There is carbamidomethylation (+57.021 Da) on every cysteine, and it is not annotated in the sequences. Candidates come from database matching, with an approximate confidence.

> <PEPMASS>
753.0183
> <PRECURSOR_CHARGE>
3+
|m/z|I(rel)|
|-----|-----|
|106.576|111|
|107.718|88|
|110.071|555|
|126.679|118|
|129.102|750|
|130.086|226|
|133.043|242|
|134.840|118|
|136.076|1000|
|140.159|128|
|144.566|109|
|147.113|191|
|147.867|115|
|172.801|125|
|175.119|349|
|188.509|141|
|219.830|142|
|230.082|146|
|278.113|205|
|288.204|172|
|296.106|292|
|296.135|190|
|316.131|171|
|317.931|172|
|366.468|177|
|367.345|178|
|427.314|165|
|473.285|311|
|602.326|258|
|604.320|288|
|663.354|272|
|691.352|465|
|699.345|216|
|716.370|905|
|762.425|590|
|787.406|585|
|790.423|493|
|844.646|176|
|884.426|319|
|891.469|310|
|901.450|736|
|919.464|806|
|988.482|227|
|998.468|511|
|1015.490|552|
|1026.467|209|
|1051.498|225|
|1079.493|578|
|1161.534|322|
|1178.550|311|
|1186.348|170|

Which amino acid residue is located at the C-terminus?
Arginine, written R.

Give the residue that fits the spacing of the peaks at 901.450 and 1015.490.
The residue matching the gap of 114.040 is asparagine (N), residue mass 114.043.

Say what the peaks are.
y1 +R 175.119, y2 +L 288.204, y4 +NA 473.285, y5 +E 602.326, y6 +N 716.370, y7 +A 787.406, y8 +N 901.450, y9 +N 1015.490, y10 +Y 1178.550, b5 604.320, b6 +S 691.352, b7 +V 790.423, b8 +E 919.464, b9 +C 1079.493, y6-NH3 699.345, y8-NH3 884.426, y9-NH3 998.468, y10-NH3 1161.534, a6 663.354, a7 762.425, a8 891.469, a9 1051.498, int(YN) 278.113, C(cam) immonium 133.043, Y immonium 136.076

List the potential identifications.
VRGQYSVECYNNANENALR
Match probability: 99%

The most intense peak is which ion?
m/z 136.076: Y immonium, the immonium ion of tyrosine.

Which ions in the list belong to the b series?
b5, b6, b7, b8 and b9.

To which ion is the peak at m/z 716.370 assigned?
m/z 716.370 corresponds to y6, i.e. the last 6 residues (NENALR), charge 1+.